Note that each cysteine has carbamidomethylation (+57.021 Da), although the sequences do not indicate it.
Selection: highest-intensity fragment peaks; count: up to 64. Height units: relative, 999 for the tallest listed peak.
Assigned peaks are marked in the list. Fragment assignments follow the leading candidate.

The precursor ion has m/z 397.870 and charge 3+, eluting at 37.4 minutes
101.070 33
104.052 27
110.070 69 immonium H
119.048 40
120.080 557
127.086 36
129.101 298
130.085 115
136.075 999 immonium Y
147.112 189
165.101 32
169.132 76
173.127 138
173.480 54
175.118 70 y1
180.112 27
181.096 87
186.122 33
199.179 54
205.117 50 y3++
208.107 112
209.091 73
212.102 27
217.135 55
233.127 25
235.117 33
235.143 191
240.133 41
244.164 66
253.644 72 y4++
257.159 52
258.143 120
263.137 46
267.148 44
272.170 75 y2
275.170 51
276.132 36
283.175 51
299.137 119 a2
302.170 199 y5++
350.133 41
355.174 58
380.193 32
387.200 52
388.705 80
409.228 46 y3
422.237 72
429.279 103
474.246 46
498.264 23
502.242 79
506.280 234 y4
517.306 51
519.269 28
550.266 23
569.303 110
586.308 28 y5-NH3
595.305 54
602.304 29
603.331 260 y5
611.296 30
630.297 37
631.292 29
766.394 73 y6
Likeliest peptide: YYVYPPHPR
Chance of being right: 98%
Modifications: none; Matched intensity: 38%; Bonds covered: 6 of 8; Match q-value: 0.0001; From protein: Cytochrome c oxidase subunit 4 (ROHU_022949, A0A498MUN5); Organism: Labeo rohita; Observed mass: 1190.588 Da

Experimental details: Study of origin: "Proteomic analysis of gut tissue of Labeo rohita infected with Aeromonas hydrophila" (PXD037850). The specimen is from Labeo rohita. Sample conditions: material: intestine tissue; treatment: vehicle (PBS injection); time: 48 hours post infection. The digestion used trypsin. The instrument was Orbitrap Fusion, and the fragmentation method was HCD.